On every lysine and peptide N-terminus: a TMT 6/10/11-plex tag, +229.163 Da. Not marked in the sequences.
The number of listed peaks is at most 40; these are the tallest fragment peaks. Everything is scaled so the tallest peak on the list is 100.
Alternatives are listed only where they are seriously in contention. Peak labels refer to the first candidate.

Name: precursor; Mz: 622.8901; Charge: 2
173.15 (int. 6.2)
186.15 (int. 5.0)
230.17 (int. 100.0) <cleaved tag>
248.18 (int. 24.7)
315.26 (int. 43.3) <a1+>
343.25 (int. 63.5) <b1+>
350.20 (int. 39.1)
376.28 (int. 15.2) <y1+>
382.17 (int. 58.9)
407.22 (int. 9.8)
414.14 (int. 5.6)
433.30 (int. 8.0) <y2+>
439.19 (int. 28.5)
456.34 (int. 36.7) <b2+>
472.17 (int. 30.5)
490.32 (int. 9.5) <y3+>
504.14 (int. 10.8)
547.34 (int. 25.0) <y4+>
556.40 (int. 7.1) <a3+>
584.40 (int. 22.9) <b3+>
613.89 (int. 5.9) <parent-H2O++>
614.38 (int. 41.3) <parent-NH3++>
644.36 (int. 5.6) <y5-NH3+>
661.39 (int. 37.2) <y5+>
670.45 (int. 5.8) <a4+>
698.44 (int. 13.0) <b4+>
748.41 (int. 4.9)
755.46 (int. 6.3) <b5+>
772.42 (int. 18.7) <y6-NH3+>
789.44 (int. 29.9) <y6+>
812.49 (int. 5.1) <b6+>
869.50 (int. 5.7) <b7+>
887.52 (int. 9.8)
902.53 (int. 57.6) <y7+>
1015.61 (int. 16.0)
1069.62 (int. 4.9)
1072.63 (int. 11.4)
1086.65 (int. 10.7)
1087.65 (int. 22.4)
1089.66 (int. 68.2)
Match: ILQNGGGK
Certainty: 99%
Modifications: only the fixed ones | Error: +0.2 ppm | Backbone bonds with an ion: 7 of 7 | Observed mass: 1243.766 Da | Residues whose order the peaks leave open: none

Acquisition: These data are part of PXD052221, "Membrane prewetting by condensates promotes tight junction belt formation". Material from Canis lupus familiaris was analysed. Experimental condition: strain: MDCK-II. The protease here was trypsin. The instrument used was Orbitrap Fusion Lumos.